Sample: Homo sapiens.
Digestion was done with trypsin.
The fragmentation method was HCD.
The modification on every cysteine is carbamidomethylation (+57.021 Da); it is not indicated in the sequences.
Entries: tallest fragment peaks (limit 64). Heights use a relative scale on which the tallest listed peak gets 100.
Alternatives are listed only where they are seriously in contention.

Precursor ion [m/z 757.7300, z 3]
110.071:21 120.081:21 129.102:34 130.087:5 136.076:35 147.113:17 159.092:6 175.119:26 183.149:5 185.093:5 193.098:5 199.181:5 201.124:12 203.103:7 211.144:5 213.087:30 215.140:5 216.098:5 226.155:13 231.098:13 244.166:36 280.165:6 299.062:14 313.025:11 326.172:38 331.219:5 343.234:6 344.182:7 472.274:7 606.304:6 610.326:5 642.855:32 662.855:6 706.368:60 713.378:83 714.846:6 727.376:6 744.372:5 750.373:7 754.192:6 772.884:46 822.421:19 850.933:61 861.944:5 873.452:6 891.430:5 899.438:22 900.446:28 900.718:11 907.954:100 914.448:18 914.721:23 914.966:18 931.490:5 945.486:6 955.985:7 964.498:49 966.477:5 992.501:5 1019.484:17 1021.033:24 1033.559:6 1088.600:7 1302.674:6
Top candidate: ETLLNGVGYLHEGLSPMERR
Match confidence: probable
Modified residues: none
Elemental formula: C98H159N29O31S
Mass error: +9.0 ppm
Matched intensity: 50%
Peaks accounted for: y16++ = 907.954 | y15++ = 850.933 | y17++ = 964.498 | y13++ = 772.884 | b3-H2O = 326.172 | imm Y = 136.076 | b2-H2O = 213.087 | y1 = 175.119 | y18++ = 1021.033 | y16-NH3++ = 899.438 | imm H = 110.071 | y14++ = 822.421 | b2 = 231.098 | internal LS = 201.124 | a2 = 203.103 | b3 = 344.182 | y17-NH3++ = 955.985 | y10++ = 606.304 | y11++ = 662.855 | y8 = 945.486 | internal SP = 185.093 | internal TL = 215.140 | y12++ = 744.372 | y2 = 331.219 | b6-H2O = 610.326